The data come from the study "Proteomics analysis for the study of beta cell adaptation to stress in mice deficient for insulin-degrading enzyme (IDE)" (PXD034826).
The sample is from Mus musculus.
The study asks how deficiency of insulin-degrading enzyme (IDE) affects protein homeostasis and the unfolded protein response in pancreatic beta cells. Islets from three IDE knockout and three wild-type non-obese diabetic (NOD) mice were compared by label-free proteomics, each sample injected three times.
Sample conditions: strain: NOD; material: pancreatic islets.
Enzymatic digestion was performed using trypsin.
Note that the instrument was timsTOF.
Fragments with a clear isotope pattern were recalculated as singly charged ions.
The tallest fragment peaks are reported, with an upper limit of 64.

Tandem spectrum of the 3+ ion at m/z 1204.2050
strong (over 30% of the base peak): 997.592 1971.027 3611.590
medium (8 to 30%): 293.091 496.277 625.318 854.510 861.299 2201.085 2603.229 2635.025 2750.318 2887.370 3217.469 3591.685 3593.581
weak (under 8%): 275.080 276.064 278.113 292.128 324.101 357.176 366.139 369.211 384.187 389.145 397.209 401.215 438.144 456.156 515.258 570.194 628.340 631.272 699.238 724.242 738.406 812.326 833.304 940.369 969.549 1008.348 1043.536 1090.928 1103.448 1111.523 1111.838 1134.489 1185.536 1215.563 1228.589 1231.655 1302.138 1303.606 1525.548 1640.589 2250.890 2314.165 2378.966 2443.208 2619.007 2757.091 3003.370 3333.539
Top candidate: YDDSQDHFC(cam)ELDDERSPAAQYVDLLLNPER
Est. probability: 0.99
PTMs: carbamidomethylation on C9
Chemical formula: C154H228N42O57S
Precursor mass error: -0.6 ppm
Cleavages seen: 16 of 29
Observed mass: 3609.593 Da
Marked peaks: 384.187 -> y3-17, 401.215 -> y3, 515.258 -> y4, 628.340 -> y5, 724.242 -> b6, 833.304 -> a7, 854.510 -> y7, 861.299 -> b7, 969.549 -> y8, 1043.536 -> y18(2+), 1090.928 -> b18(2+), 1231.655 -> y10, 1302.138 -> y22(2+), 1525.548 -> b12, 1640.589 -> b13, 1971.027 -> y17, 2201.085 -> y19, 2314.165 -> y20, 2443.208 -> y21, 2603.229 -> y22, 2750.318 -> y23, 2757.091 -> b23, 2887.370 -> y24, 3217.469 -> y27